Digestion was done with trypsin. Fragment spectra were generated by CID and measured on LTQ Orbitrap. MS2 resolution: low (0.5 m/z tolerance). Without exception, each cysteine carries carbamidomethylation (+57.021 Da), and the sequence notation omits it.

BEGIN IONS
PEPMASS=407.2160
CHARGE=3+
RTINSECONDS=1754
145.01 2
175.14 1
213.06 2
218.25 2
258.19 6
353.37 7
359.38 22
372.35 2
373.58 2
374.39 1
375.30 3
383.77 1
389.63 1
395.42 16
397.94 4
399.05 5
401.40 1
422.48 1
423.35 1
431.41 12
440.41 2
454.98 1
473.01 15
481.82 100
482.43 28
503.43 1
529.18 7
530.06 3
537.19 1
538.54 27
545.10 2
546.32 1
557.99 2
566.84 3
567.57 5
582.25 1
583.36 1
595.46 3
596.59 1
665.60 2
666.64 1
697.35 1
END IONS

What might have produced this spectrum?
SGITDKDQTVR (confidence 99%)

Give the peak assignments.
481.82 y8++, 538.54 y9++, 359.38 b7++ or b4+, 473.01 y8-H2O++, 431.41 y7++, 258.19 b3+, 566.84 y10++, 375.30 y3+, 145.01 b2+